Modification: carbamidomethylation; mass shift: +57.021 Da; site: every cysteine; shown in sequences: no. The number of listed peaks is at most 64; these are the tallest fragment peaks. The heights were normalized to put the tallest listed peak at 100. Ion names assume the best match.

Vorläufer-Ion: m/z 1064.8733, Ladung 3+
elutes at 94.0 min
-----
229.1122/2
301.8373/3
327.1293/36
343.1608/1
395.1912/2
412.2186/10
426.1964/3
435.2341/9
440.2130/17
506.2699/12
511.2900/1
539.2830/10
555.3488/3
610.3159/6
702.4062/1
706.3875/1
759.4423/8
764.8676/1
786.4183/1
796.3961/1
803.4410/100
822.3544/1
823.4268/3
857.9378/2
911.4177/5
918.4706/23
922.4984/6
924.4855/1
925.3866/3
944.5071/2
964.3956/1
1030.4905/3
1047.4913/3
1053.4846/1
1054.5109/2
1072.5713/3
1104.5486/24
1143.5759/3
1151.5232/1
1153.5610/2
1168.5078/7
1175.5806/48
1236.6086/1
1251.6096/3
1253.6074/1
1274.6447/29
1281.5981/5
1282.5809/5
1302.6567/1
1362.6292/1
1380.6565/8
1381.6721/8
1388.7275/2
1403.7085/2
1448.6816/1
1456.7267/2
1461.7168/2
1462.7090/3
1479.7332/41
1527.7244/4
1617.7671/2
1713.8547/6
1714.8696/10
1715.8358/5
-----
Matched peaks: {"435.2341": "y3 +PYR", "506.2699": "y4 +A", "706.3875": "y6 +SI", "803.4410": "y7 +P", "918.4706": "y8 +D", "1104.5486": "y9 +W", "1175.5806": "y10 +A", "1274.6447": "y11 +V", "1713.8547": "y15", "925.3866": "b8", "1053.4846": "b9 +K", "1168.5078": "b10 +D", "1281.5981": "b11 +I", "1380.6565": "b12 +V", "1479.7332": "b13 +V", "786.4183": "y7-NH3", "1461.7168": "b13-H2O", "1462.7090": "b13-NH3", "1253.6074": "a11", "327.1293": "internal PND", "343.1608": "internal NDI", "426.1964": "internal VPND", "440.2130": "internal PNDI", "539.2830": "internal PNDIV", "610.3159": "internal PNDIVA", "1714.8696": "y15 iso1"}
Sequence: EVAEEYGFKDIVVPNDIVAWDPSIAPYR - 0.98
PTMs: none
Molecular formula: C148H218N34O45
Calculated monoisotopic mass: 3191.5815 Da
Precursor error: +5.2 ppm
Protein: HAD-superfamily hydrolase (SMACR_05609, A0A8S8ZQK8)
Taxon: Sordaria macrospora

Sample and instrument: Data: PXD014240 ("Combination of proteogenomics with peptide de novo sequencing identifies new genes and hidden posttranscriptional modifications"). The sample derives from Sordaria macrospora. Sample details: strain: R19027 (wild type); genotype: wild type; genome: PRJNA391581; material: mycelium; time: 7 days; medium: BMM liquid medium; method: trypsin digestion, pH 8. The enzyme used for digestion was trypsin.